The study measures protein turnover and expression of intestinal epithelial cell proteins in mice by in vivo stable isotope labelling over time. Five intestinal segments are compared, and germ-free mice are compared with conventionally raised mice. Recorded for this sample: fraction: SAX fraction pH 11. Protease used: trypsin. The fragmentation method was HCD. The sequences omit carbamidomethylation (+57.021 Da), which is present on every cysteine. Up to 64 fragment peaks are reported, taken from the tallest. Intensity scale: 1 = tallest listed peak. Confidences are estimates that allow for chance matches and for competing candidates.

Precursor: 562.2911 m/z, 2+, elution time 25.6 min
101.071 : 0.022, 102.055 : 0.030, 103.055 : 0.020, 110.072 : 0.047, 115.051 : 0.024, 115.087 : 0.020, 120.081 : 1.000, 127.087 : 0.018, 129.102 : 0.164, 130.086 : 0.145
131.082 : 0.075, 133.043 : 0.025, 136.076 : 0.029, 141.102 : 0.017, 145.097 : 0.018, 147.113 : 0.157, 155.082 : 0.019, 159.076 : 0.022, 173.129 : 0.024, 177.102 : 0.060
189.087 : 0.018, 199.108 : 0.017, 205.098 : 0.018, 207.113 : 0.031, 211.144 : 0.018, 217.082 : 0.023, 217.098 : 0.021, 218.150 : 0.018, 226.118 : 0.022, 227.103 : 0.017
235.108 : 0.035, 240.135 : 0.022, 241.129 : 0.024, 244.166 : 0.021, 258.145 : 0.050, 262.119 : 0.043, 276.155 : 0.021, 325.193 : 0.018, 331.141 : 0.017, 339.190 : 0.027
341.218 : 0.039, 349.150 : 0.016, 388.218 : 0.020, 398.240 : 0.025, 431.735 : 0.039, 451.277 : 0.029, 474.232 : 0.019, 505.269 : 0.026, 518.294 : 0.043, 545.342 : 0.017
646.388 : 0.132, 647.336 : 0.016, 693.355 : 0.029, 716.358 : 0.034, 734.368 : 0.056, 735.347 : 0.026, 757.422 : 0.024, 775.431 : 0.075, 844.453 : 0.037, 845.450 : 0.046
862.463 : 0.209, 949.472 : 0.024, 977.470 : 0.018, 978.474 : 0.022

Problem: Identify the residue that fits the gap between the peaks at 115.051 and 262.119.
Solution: Here the gap is 147.068, a match for phenylalanine (F) with its residue mass of 147.068.

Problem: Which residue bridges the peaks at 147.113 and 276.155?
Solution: Gap of 129.042 observed, consistent with residue mass 129.043 for glutamate (E).

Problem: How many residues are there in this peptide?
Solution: It contains 10 residues.

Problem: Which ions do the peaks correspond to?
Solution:
- 102.055: Imm-E
- 115.051: b2+
- 120.081: Imm-F
- 129.102: y1-H2O+
- 130.086: y1-NH3+
- 147.113: y1+
- 177.102: GF-CO internal
- 189.087: SE-CO internal
- 205.098: GF internal
- 207.113: FS-CO internal
- 217.082: SE internal
- 217.098: FS-H2O internal
- 235.108: FS internal
- 258.145: y2-H2O+
- 262.119: b3+
- 276.155: y2+
- 331.141: b4-H2O+
- 349.150: b4+
- 388.218: y6++
- 431.735: y7++
- 474.232: SETR internal
- 505.269: y8++
- 545.342: y4+
- 646.388: y5+
- 735.347: b7+
- 757.422: y6-H2O+
- 775.431: y6+
- 844.453: y7-H2O+
- 862.463: y7+
- 949.472: a9+
- 977.470: b9+
- 978.474: b9+ M+1

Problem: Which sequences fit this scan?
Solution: GGFSETRIEK
Assignment confidence: confident, 99%

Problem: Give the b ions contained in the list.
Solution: b2, b3, b4, b7 and b9.